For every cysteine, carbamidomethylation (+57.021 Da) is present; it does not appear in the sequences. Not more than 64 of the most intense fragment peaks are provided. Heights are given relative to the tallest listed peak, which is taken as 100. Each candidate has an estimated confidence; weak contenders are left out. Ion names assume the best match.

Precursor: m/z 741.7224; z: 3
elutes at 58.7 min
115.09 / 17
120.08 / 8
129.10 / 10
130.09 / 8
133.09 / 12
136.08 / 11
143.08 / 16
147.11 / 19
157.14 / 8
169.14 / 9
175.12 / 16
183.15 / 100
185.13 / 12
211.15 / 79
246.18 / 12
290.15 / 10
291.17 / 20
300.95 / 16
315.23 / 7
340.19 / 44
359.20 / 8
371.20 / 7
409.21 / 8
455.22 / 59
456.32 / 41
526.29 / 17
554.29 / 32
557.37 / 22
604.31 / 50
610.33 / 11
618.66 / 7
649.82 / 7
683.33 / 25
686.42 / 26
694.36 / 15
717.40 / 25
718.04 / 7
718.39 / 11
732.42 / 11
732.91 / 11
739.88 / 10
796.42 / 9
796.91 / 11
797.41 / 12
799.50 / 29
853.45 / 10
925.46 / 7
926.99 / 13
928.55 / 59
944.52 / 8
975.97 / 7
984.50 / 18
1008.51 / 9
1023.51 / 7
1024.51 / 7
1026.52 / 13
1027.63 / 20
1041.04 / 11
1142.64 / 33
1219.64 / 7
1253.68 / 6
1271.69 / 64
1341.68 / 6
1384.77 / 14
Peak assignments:
mz,ion
175.12,y(1)
290.15,y(2)
604.31,y(5)
717.40,y(6)
359.20,y(6)++
944.52,y(8)
1341.68,y(11)
739.88,y(12)++
796.91,y(13)++
853.45,y(14)++
926.99,y(15)++
984.50,y(16)++
1041.04,y(17)++
694.36,y(17)+++
718.04,y(18)+++
143.08,b(2)
371.20,b(4)
975.97,y(16)-NH3++
115.09,a(2)
120.08,imm. F
136.08,imm. Y
797.41,y(13)++ 13C
Proposed peptides:
1. AALDFLNHSFYNLIGKEDR	confident
Chemical formula: C101H151N27O30; Calculated monoisotopic mass: 2222.1120 Da; Mass error: +15.0 ppm; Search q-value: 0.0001; Protein's organism: Carnobacterium divergens

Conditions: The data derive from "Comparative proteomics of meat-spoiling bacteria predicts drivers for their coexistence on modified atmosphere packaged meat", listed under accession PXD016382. Sample conditions: material: bacterial cells; medium: meat simulation medium; time: exponential growth phase. enzyme=trypsin. Mass spectrometer: Q Exactive HF-X. Fragmentation method: HCD.